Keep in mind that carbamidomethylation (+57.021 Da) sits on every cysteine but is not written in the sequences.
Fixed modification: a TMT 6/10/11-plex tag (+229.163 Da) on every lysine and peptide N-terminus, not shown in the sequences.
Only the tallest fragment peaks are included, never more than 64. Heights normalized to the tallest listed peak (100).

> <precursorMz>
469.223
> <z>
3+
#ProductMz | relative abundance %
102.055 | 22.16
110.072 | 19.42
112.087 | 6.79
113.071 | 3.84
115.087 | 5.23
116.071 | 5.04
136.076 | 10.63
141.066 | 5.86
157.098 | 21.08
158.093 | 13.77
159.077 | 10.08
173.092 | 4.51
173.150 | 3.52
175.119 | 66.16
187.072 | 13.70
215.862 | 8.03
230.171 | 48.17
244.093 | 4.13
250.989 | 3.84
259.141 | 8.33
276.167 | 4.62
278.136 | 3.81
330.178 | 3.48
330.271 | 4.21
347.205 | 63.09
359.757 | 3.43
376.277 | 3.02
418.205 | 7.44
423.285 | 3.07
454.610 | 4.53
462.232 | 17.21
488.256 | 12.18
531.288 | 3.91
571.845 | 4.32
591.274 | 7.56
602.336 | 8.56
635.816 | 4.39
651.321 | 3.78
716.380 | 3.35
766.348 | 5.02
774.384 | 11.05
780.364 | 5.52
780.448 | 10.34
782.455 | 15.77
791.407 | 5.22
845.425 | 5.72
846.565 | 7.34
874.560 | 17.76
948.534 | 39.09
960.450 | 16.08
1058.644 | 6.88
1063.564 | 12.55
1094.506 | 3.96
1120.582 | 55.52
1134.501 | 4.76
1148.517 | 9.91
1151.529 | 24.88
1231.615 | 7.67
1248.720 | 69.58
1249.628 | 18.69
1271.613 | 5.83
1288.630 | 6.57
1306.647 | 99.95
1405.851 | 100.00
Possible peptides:
- EEYEAHQDR (confidence 90%)
Molecular formula: C56[13C]4H89N16[15N]O22
Calculated monoisotopic mass: 1404.6473 Da
Bonds covered: 6 of 8
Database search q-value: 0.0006
Protein match: E3 ubiquitin-protein ligase RING1 (RING1, Q06587)
Location: 115-123
Organism: Homo sapiens
Measured neutral mass: 1404.647 Da
Stretches of unproven order: E1-E2, Q7-D8
Interpreted peaks:
102.055 → E immonium
110.072 → H immonium
112.087 → R-17 immonium
136.076 → Y immonium
158.093 → y1-17
175.119 → y1
230.171 → intact tag
278.136 → y4^2
418.205 → y3
488.256 → b2
651.321 → b3
780.364 → b4

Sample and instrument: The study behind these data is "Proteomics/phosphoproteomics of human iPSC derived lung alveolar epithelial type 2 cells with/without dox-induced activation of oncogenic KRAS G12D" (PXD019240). Sample species: Homo sapiens. The sample: strain: iPSC line with NKX2-1 GFP and SFTPC tdTomato reporters; material: iPSC-derived alveolar epithelial type 2 cells; genotype: doxycycline-inducible KRAS G12D in AAVS1; extract: whole proteome; tmt mix: doxycycline vs vehicle. Digestion enzyme: trypsin. Spectra were acquired on Q Exactive HF-X. Multiply charged fragments may be listed at their singly charged m/z, since the data were charge-deconvoluted.